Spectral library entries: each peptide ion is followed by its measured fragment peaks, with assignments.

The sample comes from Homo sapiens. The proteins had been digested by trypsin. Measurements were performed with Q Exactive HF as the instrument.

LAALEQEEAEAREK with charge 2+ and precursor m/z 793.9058
110.07 246
120.08 146
129.10 490 y1-H2O
136.08 164
147.11 264 y1
157.13 456 a2
175.12 434
185.13 896 b2
243.13 168 int(LE)
256.17 999 b3
258.11 197 int(EQ)
341.26 149
385.21 167 int(AALE)
503.30 272 y4
536.75 142 y9-NH3(2+)
609.78 164 y10(2+)
632.34 156 y5
666.33 251 y11(2+)
701.85 361 y12(2+)
703.37 358 y6
729.36 400
737.37 163 y13(2+)
748.41 172
775.41 173
776.41 215
784.39 199
784.89 330
832.42 465 y7
887.46 145
961.46 660 y8
1016.50 383
1071.52 149 y9-H2O
1072.49 277 y9-NH3
1089.52 796 y9
1115.57 294
1200.56 170 y10-H2O
1201.55 157 y10-NH3
1218.56 892 y10
1331.64 292 y11
1402.69 240 y12
Confidence: 99%